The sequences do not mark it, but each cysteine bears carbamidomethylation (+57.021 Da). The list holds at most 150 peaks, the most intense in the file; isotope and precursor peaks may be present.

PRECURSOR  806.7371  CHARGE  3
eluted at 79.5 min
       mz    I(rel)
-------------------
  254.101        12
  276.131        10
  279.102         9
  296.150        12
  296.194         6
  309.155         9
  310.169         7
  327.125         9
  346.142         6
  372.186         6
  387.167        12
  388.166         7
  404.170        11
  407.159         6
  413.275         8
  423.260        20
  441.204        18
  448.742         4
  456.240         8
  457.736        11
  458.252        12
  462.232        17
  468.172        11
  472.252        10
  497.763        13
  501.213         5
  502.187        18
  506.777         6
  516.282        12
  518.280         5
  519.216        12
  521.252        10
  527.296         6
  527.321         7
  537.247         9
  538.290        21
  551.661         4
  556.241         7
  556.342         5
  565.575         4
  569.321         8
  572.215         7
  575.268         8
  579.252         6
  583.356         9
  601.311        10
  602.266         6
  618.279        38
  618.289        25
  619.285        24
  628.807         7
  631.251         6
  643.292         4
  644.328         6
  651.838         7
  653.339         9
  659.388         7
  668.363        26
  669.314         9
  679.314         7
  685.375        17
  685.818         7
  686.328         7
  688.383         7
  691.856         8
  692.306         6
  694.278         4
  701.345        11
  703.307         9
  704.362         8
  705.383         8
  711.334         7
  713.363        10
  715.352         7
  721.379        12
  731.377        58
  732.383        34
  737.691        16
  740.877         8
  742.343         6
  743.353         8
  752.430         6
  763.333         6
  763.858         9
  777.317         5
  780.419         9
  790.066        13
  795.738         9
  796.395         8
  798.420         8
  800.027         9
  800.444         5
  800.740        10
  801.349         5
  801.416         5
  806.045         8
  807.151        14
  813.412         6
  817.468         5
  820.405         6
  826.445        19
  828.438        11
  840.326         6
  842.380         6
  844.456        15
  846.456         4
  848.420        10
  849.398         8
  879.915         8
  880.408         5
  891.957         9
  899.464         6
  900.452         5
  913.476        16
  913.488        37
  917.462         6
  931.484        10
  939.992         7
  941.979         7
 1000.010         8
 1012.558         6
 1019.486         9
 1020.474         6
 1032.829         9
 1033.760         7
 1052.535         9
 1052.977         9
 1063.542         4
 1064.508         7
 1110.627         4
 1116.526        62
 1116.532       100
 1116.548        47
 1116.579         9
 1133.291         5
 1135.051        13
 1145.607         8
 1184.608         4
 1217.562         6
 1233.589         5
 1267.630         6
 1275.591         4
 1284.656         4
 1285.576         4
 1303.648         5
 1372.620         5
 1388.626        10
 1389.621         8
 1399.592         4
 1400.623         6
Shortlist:
  QFQDVLLSVNGTPGNFYDYLK [99%]
Modifications: none; Explained intensity: 34%; Backbone bonds with an ion: 14 of 20; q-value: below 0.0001; Stretches of unproven order: Q1-F2, Q3-D4, N10-G11, G14-N15, Y19-K21
Peak annotations: 276.131 (b2), 372.186 (int VNGT), 387.167 (b3-NH3), 413.275 (int VLLS), 423.260 (y3), 501.213 (b4-H2O), 502.187 (b4-NH3), 519.216 (b4), 521.252 (y4-NH3), 538.290 (y4), 579.252 (int PGNFY), 618.289 (b5), 628.807 (y11-H2O²⁺), 685.818 (y12-H2O²⁺), 686.328 (y12-NH3²⁺), 694.278 (int PGNFYD), 701.345 (y5), 713.363 (b6-H2O), 731.377 (b6), 732.383 (b6 13C), 800.740 (parent-H2O³⁺), 826.445 (b7-H2O), 844.456 (b7), 848.420 (y6), 891.957 (y16-H2O²⁺), 913.476 (b8-H2O), 931.484 (b8), 941.979 (y17-NH3²⁺), 1012.558 (b9-H2O), 1019.486 (y8), 1063.542 (y19-NH3²⁺), 1116.532 (y9), 1184.608 (b11-NH3), 1217.562 (y10), 1284.656 (b12-H2O), 1388.626 (y12), 1389.621 (y12 13C)

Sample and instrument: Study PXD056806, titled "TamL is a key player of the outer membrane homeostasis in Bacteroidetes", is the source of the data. Taxon: Flavobacterium johnsoniae. Conditions of this sample: medium: CYE medium. The proteins underwent trypsin digestion. Spectra were acquired on timsTOF Pro.